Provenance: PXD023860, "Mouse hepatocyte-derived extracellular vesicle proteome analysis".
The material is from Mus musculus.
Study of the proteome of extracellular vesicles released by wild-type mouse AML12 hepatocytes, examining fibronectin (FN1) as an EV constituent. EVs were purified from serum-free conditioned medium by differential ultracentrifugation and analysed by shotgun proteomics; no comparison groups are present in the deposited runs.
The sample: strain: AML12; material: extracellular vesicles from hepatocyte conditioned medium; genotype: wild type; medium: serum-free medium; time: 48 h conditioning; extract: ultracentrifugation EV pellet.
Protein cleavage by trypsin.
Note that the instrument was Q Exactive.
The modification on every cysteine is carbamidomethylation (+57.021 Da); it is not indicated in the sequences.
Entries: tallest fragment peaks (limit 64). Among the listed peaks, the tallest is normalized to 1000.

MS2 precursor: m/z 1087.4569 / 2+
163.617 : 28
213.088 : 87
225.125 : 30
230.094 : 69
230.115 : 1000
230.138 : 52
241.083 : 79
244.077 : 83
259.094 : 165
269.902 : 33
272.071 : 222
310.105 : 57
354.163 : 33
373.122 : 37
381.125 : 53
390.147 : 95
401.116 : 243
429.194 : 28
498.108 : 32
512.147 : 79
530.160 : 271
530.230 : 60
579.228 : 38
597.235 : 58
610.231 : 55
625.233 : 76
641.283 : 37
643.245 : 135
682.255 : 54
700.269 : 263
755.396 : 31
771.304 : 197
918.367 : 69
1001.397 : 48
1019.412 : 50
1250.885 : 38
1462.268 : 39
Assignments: y2-NH3 213.088, y2 230.115, internal-EE-H2O 241.083, a2 244.077, internal-EE 259.094, b2 272.071, a3 373.122, internal-YGC 381.125, y3 390.147, b3 401.116, b4-H2O 512.147, b4 530.160, y5 610.231, b5-H2O 625.233, b5 643.245, b6-H2O 682.255, b6 700.269, b7 771.304, b8 918.367, b9 1019.412
Ranking:
  [Gln->pyro-Glu]-QCEELGAFTESMVVYGCPN (0.99)
Monoisotopic mass: 2172.8802 Da
Cleavages seen: 11 of 18
Neutral mass: 2172.899 Da
Order not shown by the fragments: Q1-C2, E10-V14, Y15-G16, P18-N19